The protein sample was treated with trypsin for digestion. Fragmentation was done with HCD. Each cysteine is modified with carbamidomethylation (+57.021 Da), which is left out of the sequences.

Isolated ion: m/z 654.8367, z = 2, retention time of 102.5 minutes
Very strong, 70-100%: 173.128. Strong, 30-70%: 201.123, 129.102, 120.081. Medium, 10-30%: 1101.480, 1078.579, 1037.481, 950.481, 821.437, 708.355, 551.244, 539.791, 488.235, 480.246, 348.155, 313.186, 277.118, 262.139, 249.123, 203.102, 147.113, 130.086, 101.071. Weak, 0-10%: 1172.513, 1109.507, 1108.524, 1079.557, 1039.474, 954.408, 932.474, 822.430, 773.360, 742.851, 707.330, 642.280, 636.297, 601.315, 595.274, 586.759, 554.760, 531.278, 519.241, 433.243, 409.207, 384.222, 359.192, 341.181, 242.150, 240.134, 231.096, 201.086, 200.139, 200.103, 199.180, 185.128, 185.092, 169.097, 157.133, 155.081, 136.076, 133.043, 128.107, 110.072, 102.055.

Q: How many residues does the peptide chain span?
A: 11 residues.

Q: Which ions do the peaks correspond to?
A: y1 +K (147.113) | y2 +D (262.139) | y3 +F (409.207) | y4 +A (480.246) | y5 +D (595.274) | y6 +L (708.355) | y7 +I (821.437) | y8 +E (950.481) | y9 +K (1078.579) | y9(2+) (539.791) | b2 +TE (231.096) | b3 +K (359.192) | b4 +E (488.235) | b5 +I (601.315) | y1-18 (129.102) | y1-17 (130.086) | y8-18 (932.474) | y9-17(2+) (531.278) | b3-18 (341.181) | a2 (203.102) | imm(E) (102.055) | imm(F) (120.081)

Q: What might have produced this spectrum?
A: TEKEILDAFDK (99%)
Likely also present: TVFEALQAPACHENM(ox)VK/3 at m/z 654.31, with b2 (201.123) | y5 (636.297) | y6 (773.360) | y9 (1101.480) | y10 (1172.513)